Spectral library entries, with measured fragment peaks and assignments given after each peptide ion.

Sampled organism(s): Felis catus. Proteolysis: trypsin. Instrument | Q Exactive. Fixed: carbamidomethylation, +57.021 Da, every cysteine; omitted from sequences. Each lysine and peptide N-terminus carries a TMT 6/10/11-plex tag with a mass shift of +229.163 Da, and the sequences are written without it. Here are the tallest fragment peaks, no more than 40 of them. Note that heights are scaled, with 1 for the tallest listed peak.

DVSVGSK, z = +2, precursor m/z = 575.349
mz=100.10, i=0.04
mz=110.07, i=0.04
mz=120.08, i=0.03
mz=157.13, i=0.03
mz=173.13, i=0.03
mz=173.15, i=0.03
mz=175.16, i=0.11
mz=188.16, i=0.15
mz=229.17, i=0.05
mz=230.15, i=0.03
mz=230.17, i=1.00, assignment=tag ion
mz=248.18, i=0.09
mz=273.21, i=0.14
mz=330.27, i=0.03
mz=344.19, i=0.03
mz=345.20, i=0.81, assignment=b1+
mz=363.21, i=0.03
mz=376.28, i=0.25, assignment=y1+
mz=416.27, i=0.27, assignment=a2+
mz=444.27, i=0.33, assignment=b2+
mz=463.31, i=0.15, assignment=y2+
mz=519.33, i=0.04
mz=520.33, i=0.46, assignment=y3+
mz=531.30, i=0.39, assignment=b3+
mz=560.34, i=0.04
mz=566.34, i=0.05, assignment=precursor-H2O++
mz=602.37, i=0.13, assignment=y4-NH3+
mz=619.40, i=0.13, assignment=y4+
mz=630.37, i=0.19, assignment=b4+
mz=648.37, i=0.03
mz=687.39, i=0.11, assignment=b5+
mz=706.43, i=0.33, assignment=y5+
mz=774.43, i=0.06, assignment=b6+
mz=792.43, i=0.13
mz=805.51, i=0.25, assignment=y6+
mz=920.53, i=0.12
mz=990.57, i=0.05
mz=991.56, i=0.45
mz=992.57, i=0.75
mz=995.56, i=0.13
ID confidence: 0.99